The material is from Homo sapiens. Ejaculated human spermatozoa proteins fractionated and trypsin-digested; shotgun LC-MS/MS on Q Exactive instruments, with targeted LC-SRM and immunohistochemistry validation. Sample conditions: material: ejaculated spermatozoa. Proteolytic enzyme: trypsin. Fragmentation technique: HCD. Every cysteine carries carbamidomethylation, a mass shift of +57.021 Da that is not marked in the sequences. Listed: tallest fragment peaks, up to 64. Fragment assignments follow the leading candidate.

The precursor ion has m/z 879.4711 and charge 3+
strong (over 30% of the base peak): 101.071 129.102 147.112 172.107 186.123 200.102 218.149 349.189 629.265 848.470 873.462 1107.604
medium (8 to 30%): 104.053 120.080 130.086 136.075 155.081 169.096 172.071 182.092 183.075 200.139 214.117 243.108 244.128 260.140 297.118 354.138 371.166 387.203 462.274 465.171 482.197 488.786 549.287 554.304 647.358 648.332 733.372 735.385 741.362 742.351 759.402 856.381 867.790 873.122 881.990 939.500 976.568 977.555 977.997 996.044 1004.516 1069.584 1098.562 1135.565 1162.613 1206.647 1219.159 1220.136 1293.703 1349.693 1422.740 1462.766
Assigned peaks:
ion	m/z
a_1	101.071
imm M	104.053
imm F	120.080
y_1-H2O	129.102
y_1-NH3	130.086
y_1	147.112
NG internal	172.071
a_2	172.107
b_2-H2O	182.092
b_2-NH3	183.075
b_2	200.102
y_2-H2O	200.139
y_2	218.149
ANG internal	243.108
DK internal	244.128
MK internal	260.140
b_3-NH3	297.118
y_3	349.189
b_4-NH3	354.138
b_4	371.166
LCL internal	387.203
y_4	462.274
b_5-NH3	482.197
y_8^2	488.786
b_10-H2O^2	549.287
y_9^2	554.304
b_6-NH3	629.265
y_11^2	647.358
y_6	735.385
b_7-H2O	741.362
b_7-NH3	742.351
y_7	848.470
b_8-H2O	856.381
prec-H2O^3	873.462
y_15^2	881.990
y_8	976.568
y_17^2	996.044
y_18^2	1069.584
b_10-NH3	1098.562
y_9	1107.604
y_21^2	1219.159
y_11	1293.703
y_12	1422.740
Hits:
1. QANGQFIDKLVESVMKLCLIMAK	0.99
PTMs: only the fixed ones; Elemental formula: C116H198N30O33S3; Intensity explained: 76%; Protein: A-kinase anchor protein 4 (AKAP4, Q5JQC9); Position in protein: 691-713; Protein's organism: Homo sapiens; Measured neutral mass: 2635.391 Da